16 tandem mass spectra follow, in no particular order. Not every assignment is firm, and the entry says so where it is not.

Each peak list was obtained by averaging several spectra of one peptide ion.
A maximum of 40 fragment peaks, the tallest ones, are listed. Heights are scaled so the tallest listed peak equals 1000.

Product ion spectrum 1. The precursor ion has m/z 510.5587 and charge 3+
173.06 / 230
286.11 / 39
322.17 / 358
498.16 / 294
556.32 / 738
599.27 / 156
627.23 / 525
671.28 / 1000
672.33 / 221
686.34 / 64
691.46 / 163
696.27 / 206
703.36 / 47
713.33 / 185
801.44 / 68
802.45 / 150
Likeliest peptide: QDRDESQDSFFR - probable, 90%
Bond coverage: 3 of 11
Stretches of unproven order: Q1-Q7, S9-F10, F11-R12
Ion assignments:
m/z 322.17: y2
m/z 498.16: b4-NH3
m/z 556.32: y4
m/z 627.23: b5-NH3
m/z 671.28: y5
m/z 672.33: y5 iso1
m/z 703.36: a6
m/z 713.33: b6-H2O

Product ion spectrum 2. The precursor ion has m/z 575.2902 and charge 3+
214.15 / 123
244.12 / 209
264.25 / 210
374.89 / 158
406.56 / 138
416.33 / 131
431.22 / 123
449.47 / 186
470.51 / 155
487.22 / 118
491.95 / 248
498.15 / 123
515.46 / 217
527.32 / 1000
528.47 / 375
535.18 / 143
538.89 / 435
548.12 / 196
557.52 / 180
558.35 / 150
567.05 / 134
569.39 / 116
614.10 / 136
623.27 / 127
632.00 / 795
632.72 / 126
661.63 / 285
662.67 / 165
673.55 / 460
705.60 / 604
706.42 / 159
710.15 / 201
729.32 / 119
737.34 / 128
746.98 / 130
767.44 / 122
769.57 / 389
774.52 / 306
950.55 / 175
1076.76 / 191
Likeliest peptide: ADGAM(+15.99)DAGNMLKPAL(+6.02)AR - probable, 85% or ADGAMDAGNM(+15.99)LKPAL(+6.02)AR - unlikely, 5%
Bond coverage: 7 of 16
Stretches of unproven order: A1-D2, D6-A7, G8-M10, K12-R17
Ion assignments for the first candidate:
m/z 244.12: b3
m/z 515.46: y5-H2O
m/z 538.89: y10++
m/z 569.39: p-H2O+++
m/z 632.00: y12++
m/z 661.63: y6
m/z 705.60: y13++
m/z 769.57: y15++
m/z 774.52: y7
m/z 950.55: b10
m/z 1076.76: y10

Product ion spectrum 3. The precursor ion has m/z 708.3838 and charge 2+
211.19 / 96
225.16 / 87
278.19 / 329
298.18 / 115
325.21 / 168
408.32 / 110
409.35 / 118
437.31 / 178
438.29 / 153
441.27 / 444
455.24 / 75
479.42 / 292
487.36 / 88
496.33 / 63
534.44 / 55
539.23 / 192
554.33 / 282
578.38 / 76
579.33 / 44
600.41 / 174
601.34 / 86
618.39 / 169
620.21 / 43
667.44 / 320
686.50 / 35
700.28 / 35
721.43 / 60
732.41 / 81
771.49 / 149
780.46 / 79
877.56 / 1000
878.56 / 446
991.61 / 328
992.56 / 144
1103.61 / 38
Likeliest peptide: Q(-17.03)IAENPILLYMK - confident, 99%
Bond coverage: 8 of 11
Stretches of unproven order: Q1-I2, A3-E4, M11-K12
Ion assignments:
m/z 225.16: b2
m/z 278.19: y2
m/z 408.32: b4-NH3
m/z 441.27: y3
m/z 496.33: y8++
m/z 539.23: b5
m/z 554.33: y4
m/z 618.39: b6-H2O
m/z 667.44: y5
m/z 721.43: a7
m/z 732.41: b7-NH3
m/z 780.46: y6
m/z 877.56: y7
m/z 878.56: y7 iso1
m/z 991.61: y8
m/z 992.56: y8 iso1
m/z 1103.61: y9-NH3

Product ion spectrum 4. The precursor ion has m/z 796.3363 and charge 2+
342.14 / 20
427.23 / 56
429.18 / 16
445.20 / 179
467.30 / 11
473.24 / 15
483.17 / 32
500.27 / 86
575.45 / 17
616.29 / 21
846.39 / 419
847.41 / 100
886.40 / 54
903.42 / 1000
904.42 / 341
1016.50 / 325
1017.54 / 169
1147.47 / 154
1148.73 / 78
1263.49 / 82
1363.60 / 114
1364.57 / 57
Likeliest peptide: NNTDMLGPGEDDTGR - probable, 90%
Bond coverage: 5 of 14
Stretches of unproven order: T3-D4, P8-R15
Ion assignments:
m/z 427.23: b4-H2O
m/z 445.20: b4
m/z 846.39: y8
m/z 847.41: y8 iso1
m/z 886.40: y9-NH3
m/z 903.42: y9
m/z 904.42: y9 iso1
m/z 1016.50: y10
m/z 1017.54: y10 iso1
m/z 1147.47: y11
m/z 1363.60: y13
m/z 1364.57: y13 iso1

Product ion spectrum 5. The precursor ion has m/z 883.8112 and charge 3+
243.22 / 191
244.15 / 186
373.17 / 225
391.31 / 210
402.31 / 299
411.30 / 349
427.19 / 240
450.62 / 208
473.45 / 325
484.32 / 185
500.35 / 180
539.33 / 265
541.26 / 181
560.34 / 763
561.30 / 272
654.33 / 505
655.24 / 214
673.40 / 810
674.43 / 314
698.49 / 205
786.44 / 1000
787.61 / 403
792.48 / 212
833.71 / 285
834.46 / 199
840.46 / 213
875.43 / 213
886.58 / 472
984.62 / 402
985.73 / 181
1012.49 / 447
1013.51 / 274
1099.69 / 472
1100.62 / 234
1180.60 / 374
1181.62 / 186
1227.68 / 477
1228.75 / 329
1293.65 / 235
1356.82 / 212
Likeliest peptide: IKGFSGEDATPAL(+6.02)EGADVVLISAGVAR - probable, 90%
Bond coverage: 10 of 26
Stretches of unproven order: I1-D8, A9-L13, G15-A16, G24-R27
Ion assignments:
m/z 402.31: y4
m/z 473.45: y5
m/z 560.34: y6
m/z 561.30: y6 iso1
m/z 673.40: y7
m/z 674.43: y7 iso1
m/z 786.44: y8
m/z 787.61: y8 iso1
m/z 833.71: b17++
m/z 834.46: b8
m/z 984.62: y10
m/z 985.73: y10 iso1
m/z 1099.69: y11
m/z 1100.62: y11 iso1
m/z 1227.68: y13
m/z 1228.75: y13 iso1
m/z 1293.65: b13
m/z 1356.82: y14

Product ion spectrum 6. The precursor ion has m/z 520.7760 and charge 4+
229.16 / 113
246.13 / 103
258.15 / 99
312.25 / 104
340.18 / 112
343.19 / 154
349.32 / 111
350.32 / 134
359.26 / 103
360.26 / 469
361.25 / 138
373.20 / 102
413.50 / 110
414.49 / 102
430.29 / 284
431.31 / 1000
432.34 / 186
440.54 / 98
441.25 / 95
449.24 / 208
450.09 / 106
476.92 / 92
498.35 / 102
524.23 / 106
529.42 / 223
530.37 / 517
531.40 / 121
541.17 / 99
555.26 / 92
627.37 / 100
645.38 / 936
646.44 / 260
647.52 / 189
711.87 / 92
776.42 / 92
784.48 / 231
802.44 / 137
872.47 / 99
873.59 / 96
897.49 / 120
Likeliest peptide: EVVNDNILPLQAFPNGSPR - probable, 90%
Bond coverage: 6 of 18
Stretches of unproven order: E1-V2, V3-I7, P9-F13, N15-G16, S17-R19
Ion assignments:
m/z 229.16: b2
m/z 359.26: y3
m/z 530.37: y5
m/z 531.40: y5 iso1
m/z 627.37: y6
m/z 784.48: b7
m/z 897.49: b8

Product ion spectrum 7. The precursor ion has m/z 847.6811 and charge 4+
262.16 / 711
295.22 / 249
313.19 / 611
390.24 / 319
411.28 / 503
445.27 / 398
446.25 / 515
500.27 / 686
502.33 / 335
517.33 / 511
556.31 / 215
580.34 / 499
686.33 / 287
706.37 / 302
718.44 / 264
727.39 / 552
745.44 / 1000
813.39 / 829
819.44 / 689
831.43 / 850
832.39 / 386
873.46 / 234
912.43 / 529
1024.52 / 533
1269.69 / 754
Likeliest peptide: GTGTESGIQPQYGVPYGVTLNPFLSPFGL(+6.02)PC(+57.02)K - possible, 60%
Ion assignments:
m/z 262.16: y4++
m/z 446.25: b5
m/z 580.34: y5
m/z 686.33: b8-NH3
m/z 727.39: y6
m/z 813.39: b9-H2O
m/z 831.43: b9
m/z 832.39: b9 iso1
m/z 1024.52: y9

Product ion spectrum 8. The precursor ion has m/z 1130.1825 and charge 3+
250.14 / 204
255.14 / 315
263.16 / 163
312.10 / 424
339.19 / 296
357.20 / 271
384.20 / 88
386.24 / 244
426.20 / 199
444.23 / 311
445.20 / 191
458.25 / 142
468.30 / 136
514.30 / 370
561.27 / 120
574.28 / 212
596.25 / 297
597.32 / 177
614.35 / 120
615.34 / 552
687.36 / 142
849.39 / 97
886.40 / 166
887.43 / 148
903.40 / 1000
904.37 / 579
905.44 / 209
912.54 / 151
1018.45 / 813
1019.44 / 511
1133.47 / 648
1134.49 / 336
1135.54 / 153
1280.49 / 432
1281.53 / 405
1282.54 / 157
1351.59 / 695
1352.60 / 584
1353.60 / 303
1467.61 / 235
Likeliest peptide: EAGVQEADFL(+6.02)ANVDKLSEDAFDDQC(+57.02)TGANPR - probable, 90%
Bond coverage: 10 of 30
Stretches of unproven order: E1-V4, Q5-E6, A7-D19, Q24-C25, G27-A28, N29-R31
Ion assignments:
m/z 255.14: y2-NH3
m/z 339.19: b4-H2O
m/z 357.20: b4
m/z 386.24: y3
m/z 468.30: b5-NH3
m/z 514.30: y5
m/z 596.25: b6-H2O
m/z 614.35: b6
m/z 615.34: y6
m/z 886.40: y8-NH3
m/z 903.40: y8
m/z 904.37: y8 iso1
m/z 1018.45: y9
m/z 1019.44: y9 iso1
m/z 1133.47: y10
m/z 1134.49: y10 iso1
m/z 1280.49: y11
m/z 1281.53: y11 iso1
m/z 1351.59: y12

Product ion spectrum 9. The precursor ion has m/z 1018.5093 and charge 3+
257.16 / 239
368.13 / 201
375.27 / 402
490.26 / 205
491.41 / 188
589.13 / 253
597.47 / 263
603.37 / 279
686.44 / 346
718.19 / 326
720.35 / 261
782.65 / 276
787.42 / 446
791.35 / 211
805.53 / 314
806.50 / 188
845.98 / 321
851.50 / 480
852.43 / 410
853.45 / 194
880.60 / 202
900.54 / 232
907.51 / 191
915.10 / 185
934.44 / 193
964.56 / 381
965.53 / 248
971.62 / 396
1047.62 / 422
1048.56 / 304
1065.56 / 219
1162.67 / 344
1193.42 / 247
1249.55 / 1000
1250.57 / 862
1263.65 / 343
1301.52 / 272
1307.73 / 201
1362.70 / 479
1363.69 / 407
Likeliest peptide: ISNAHSQLLTQLQQQLSDN(+0.98)QSDIDSLR - likely, 65% or ISN(+0.98)AHSQLLTQLQQQLSDNQSDIDSLR - unlikely, 25%
Ion assignments for the first candidate:
m/z 368.13: b4-H2O
m/z 375.27: y3
m/z 490.26: y4
m/z 597.47: b11++
m/z 603.37: y5
m/z 718.19: b13++
m/z 720.35: b7-H2O
m/z 787.42: y7-H2O
m/z 805.53: y7
m/z 806.50: y7 iso1
m/z 845.98: b15++
m/z 851.50: b8
m/z 964.56: b9
m/z 965.53: b9 iso1
m/z 1047.62: b10-H2O
m/z 1048.56: y9
m/z 1065.56: b10
m/z 1250.57: y11
m/z 1363.69: y12

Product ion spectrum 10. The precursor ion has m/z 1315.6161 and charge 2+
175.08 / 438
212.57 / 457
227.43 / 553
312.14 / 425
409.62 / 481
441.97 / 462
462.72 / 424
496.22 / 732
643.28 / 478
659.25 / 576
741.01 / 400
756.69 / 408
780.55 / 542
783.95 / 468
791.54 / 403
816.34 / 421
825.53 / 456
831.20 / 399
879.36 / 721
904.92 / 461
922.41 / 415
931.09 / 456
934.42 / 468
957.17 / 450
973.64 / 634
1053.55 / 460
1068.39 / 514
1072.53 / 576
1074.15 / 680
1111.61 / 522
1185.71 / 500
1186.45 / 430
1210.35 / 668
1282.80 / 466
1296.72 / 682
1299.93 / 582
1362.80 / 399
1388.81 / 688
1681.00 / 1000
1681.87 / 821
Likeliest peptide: DAN(+0.98)GINSNATSASLQLTQSIFDM(+15.99)SK - possible, 60% or DANGINSN(+0.98)ATSASLQLTQSIFDM(+15.99)SK - unlikely, 15% or DANGIN(+0.98)SNATSASLQLTQSIFDM(+15.99)SK - unlikely, 15%
Ion assignments for the first candidate:
m/z 496.22: y4
m/z 643.28: y5
m/z 922.41: y17++
m/z 1072.53: y9
m/z 1185.71: y10

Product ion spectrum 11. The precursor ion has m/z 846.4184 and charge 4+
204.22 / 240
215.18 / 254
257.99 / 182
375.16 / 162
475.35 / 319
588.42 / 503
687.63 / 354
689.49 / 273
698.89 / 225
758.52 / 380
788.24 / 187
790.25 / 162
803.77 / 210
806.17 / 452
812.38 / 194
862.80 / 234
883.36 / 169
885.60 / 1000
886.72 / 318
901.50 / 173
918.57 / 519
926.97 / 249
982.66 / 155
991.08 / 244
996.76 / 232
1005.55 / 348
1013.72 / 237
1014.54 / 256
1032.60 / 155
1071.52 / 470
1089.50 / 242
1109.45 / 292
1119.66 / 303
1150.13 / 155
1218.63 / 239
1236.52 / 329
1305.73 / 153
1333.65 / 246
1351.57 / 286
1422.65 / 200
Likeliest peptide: ITRN(+0.98)TVREIGYVHSDMGFDANSC(+57.02)AVLSAIGK - likely, 65% or ITRNTVREIGYVHSDMGFDAN(+0.98)SC(+57.02)AVLSAIGK - unlikely, 20%
Ion assignments for the first candidate:
m/z 204.22: y2
m/z 215.18: b2
m/z 475.35: y5
m/z 588.42: y6
m/z 687.63: y7
m/z 758.52: y8
m/z 901.50: y9-NH3
m/z 918.57: y9
m/z 1005.55: y10
m/z 1119.66: y11
m/z 1150.13: y22++
m/z 1305.73: y13

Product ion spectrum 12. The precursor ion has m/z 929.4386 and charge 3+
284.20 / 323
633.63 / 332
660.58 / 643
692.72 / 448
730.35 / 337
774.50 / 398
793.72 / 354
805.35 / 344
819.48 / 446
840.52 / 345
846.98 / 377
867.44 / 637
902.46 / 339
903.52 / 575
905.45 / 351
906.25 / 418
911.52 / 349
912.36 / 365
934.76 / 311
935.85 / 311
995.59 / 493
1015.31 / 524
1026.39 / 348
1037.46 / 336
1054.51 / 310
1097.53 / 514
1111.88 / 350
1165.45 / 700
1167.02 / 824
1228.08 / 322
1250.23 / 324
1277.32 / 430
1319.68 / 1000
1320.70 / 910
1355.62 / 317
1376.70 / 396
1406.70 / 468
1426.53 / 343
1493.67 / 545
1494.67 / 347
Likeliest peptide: M(+15.99)GVDVM(+15.99)EVGFPVSSPGDFESVQTIAR - probable, 90%
Bond coverage: 6 of 25
Stretches of unproven order: M1-F10, P11-V12, P15-F18, S20-R26
Ion assignments:
m/z 660.58: y12++
m/z 774.50: y7
m/z 903.52: y8
m/z 1097.53: b10
m/z 1319.68: y12
m/z 1320.70: y12 iso1
m/z 1406.70: y13
m/z 1493.67: y14
m/z 1494.67: y14 iso1

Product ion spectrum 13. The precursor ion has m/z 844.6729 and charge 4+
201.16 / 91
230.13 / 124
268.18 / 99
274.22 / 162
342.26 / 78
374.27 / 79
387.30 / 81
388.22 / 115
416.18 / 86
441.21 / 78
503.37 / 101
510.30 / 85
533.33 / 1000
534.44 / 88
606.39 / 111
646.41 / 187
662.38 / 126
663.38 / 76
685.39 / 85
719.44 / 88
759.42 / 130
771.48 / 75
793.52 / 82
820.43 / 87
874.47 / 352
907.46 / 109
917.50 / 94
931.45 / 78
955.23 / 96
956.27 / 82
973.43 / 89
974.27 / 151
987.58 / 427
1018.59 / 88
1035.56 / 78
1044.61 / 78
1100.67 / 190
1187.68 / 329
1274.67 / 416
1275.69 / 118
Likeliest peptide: QSSEQNLSVPVALEAASSIAESAAQSTITMQAR - probable, 90%
Bond coverage: 8 of 32
Stretches of unproven order: Q1-S8, P10-A24, T29-M30, Q31-R33
Ion assignments:
m/z 374.27: y3
m/z 606.39: y5
m/z 646.41: a6
m/z 719.44: y6
m/z 759.42: a7
m/z 820.43: y7
m/z 874.47: b8
m/z 907.46: y8
m/z 973.43: b9
m/z 1018.59: y9-NH3
m/z 1035.56: y9

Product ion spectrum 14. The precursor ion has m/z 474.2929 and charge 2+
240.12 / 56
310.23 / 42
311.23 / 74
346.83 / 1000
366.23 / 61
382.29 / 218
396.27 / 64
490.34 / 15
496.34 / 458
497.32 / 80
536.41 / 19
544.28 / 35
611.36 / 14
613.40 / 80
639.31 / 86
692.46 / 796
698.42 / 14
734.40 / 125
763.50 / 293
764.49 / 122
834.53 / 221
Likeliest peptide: LAAPVLHAR - confident, 99%
Bond coverage: 4 of 8
Stretches of unproven order: P4-V5, L6-R9
Ion assignments:
m/z 346.83: y6++
m/z 366.23: y3-NH3
m/z 382.29: y7++
m/z 496.34: y4
m/z 497.32: y4 iso1
m/z 692.46: y6
m/z 763.50: y7
m/z 764.49: y7 iso1
m/z 834.53: y8

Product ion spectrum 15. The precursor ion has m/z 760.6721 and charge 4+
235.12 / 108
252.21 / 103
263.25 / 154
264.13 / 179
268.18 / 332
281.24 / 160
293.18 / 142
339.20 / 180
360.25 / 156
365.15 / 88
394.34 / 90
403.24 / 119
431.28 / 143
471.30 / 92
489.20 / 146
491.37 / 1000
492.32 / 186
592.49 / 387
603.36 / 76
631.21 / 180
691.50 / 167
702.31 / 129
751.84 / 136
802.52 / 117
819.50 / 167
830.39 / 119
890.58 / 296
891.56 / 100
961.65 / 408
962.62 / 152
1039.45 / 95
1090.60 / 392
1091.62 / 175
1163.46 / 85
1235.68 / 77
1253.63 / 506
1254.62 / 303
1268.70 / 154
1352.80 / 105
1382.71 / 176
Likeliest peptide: GTPEGAEYL(+6.02)RAVLRAPVYEAAQVTPL(+6.02)QK - probable, 90%
Bond coverage: 11 of 27
Stretches of unproven order: G1-Y8, L9-P16, L26-K28
Ion assignments:
m/z 394.34: y3
m/z 403.24: b8++
m/z 491.37: y4
m/z 492.32: y4 iso1
m/z 592.49: y5
m/z 691.50: y6
m/z 802.52: y7-NH3
m/z 819.50: y7
m/z 890.58: y8
m/z 891.56: y8 iso1
m/z 961.65: y9
m/z 962.62: y9 iso1
m/z 1090.60: y10
m/z 1091.62: y10 iso1
m/z 1235.68: y11-H2O
m/z 1253.63: y11
m/z 1254.62: y11 iso1
m/z 1352.80: y12

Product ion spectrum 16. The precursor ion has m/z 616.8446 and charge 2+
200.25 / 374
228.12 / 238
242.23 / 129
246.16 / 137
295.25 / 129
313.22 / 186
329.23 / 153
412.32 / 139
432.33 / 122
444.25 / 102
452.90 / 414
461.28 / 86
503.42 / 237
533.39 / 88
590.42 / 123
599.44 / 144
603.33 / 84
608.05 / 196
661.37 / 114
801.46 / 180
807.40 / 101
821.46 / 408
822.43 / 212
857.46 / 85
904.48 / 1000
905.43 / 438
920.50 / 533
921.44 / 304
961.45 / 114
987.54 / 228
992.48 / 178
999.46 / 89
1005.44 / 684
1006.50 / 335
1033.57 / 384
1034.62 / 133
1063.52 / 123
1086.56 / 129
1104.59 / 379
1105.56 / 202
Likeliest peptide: KAIVC(+57.02)AGTWVK - confident, 99%
Bond coverage: 10 of 10
Stretches of unproven order: none
Ion assignments:
m/z 200.25: b2
m/z 228.12: y2-H2O
m/z 246.16: y2
m/z 295.25: b3-H2O
m/z 313.22: b3
m/z 412.32: b4
m/z 432.33: y3
m/z 533.39: y4
m/z 590.42: y5
m/z 608.05: p-H2O++
m/z 661.37: y6
m/z 801.46: b8
m/z 821.46: y7
m/z 822.43: y7 iso1
m/z 920.50: y8
m/z 921.44: y8 iso1
m/z 987.54: b9
m/z 1033.57: y9
m/z 1034.62: y9 iso1
m/z 1086.56: b10
m/z 1104.59: y10
m/z 1105.56: y10 iso1

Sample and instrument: Biological source: Escherichia coli. MS/MS fragmentation: HCD. Low-resolution MS/MS; allow 0.5 m/z on fragment masses.